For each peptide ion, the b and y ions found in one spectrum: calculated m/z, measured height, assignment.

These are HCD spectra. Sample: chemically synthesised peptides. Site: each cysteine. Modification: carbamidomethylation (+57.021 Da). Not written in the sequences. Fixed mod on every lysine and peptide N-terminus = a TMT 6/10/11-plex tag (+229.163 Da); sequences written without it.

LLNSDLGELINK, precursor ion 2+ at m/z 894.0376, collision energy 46
343.254;999 [b1]
376.276;280 [y1]
456.338;320 [b2]
490.319;270 [y2]
570.381;170 [b3]
603.403;90 [y3]
657.413;60 [b4]
716.487;50 [y4]
772.440;400 [b5]
885.524;60 [b6]
902.551;30 [y6]
942.546;90 [b7]
1015.635;20 [y7]
1071.588;110 [b8]
1184.672;20 [b9]

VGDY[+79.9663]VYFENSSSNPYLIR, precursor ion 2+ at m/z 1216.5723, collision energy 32
175.119;410 [y1]
288.203;110 [y2]
329.239;609 [b1]
386.260;160 [b2]
401.287;100 [y3]
501.287;999 [b3]
564.350;20 [y4]
661.403;450 [y5]
744.317;180 [b4]
775.446;90 [y6]
843.385;280 [b5]
862.478;100 [y7]
949.510;120 [y8]
1006.448;280 [b6]
1036.542;130 [y9]
1150.585;280 [y10]
1153.517;180 [b7]
1279.628;180 [y11]
1282.559;190 [b8]
1396.602;80 [b9]
1426.696;220 [y12]
1483.634;40 [b10]
1589.759;220 [y13]
1688.828;50 [y14]
1771.741;110 [b13]
1931.858;160 [y15]

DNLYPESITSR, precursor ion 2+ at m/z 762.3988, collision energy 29
175.119;519 [y1]
262.151;120 [y2]
345.197;999 [b1]
363.199;110 [y3]
395.209;10 [y7(2+)]
459.240;480 [b2]
476.283;50 [y4]
563.315;519 [y5]
572.324;659 [b3]
692.357;30 [y6]
735.387;949 [b4]
789.410;519 [y7]
832.440;10 [b5]
952.473;180 [y8]
961.483;140 [b6]
1048.515;100 [b7]
1065.557;90 [y9]
1161.599;60 [b8]
1179.600;270 [y10]
1262.647;20 [b9]
1349.679;40 [b10]

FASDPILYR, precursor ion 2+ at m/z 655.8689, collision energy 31
175.119;110 [y1]
338.182;10 [y2]
377.239;60 [b1]
448.276;40 [b2]
451.266;10 [y3]
535.308;20 [b3]
650.335;919 [b4]
661.403;999 [y5]
747.387;40 [b5]
860.472;110 [b6]
863.462;20 [y7]
934.499;60 [y8]
973.556;80 [b7]
1136.619;30 [b8]

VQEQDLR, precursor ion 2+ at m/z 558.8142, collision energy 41
175.119;320 [y1]
288.203;999 [y2]
329.239;150 [b1]
457.297;130 [b2]
531.289;20 [y4]
586.340;100 [b3]
714.398;40 [b4]
788.390;30 [y6]
829.425;430 [b5]

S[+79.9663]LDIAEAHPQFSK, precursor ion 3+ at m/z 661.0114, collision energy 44
376.276;879 [y1]
397.169;200 [b1]
418.247;70 [y5(2+)]
463.308;969 [y2]
510.253;20 [b2]
610.376;999 [y3]
625.280;420 [b3]
736.391;40 [y11(2+)]
738.364;180 [b4]
738.435;160 [y4]
809.401;190 [b5]
835.488;569 [y5]
938.443;150 [b6]
1009.480;30 [b7]

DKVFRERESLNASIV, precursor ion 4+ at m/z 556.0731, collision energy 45
118.086;519 [y1]
231.170;220 [y2]
345.197;470 [b1]
351.731;100 [b2(2+)]
368.903;40 [b5(3+)]
401.265;130 [b3(2+)]
411.917;30 [b6(3+)]
463.950;120 [b7(3+)]
474.800;60 [b4(2+)]
506.965;100 [b8(3+)]
535.975;130 [b9(3+)]
552.850;70 [b5(2+)]
573.670;140 [b10(3+)]
611.684;999 [b11(3+)]
617.371;90 [b6(2+)]
626.365;410 [y14(3+)]
635.363;170 [b12(3+)]
664.374;70 [b13(3+)]
759.943;50 [b8(2+)]
860.001;90 [b10(2+)]
917.023;80 [b11(2+)]

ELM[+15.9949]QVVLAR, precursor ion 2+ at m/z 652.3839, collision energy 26
175.119;999 [y1]
246.156;120 [y2]
359.213;529 [b1]
458.309;120 [y4]
472.297;360 [b2]
619.332;130 [b3]
685.436;190 [y6]
747.391;190 [b4]
832.471;140 [y7]
846.459;270 [b5]
945.528;649 [b6]
1058.612;250 [b7]
1129.649;380 [b8]

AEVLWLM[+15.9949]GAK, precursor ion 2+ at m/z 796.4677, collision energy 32
301.207;250 [b1]
376.276;350 [y1]
430.250;689 [b2]
447.313;120 [y2]
504.334;490 [y3]
529.318;769 [b3]
642.402;999 [b4]
651.370;190 [y4]
828.482;549 [b5]
941.566;380 [b6]
950.533;200 [y6]
1063.617;120 [y7]
1088.601;60 [b7]
1145.623;30 [b8]
1162.686;60 [y8]
1216.660;40 [b9]
1291.728;40 [y9]

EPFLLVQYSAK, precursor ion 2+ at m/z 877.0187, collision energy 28
359.213;999 [b1]
376.276;180 [y1]
447.313;110 [y2]
456.266;30 [b2]
534.345;220 [y3]
603.334;90 [b3]
697.408;220 [y4]
697.916;210 [y10(2+)]
716.418;220 [b4]
825.467;320 [y5]
829.502;250 [b5]
924.535;280 [y6]
928.570;220 [b6]
1037.619;180 [y7]
1056.629;110 [b7]
1150.703;60 [y8]
1219.692;60 [b8]
1297.772;20 [y9]
1306.724;30 [b9]
1377.762;30 [b10]
1394.824;400 [y10]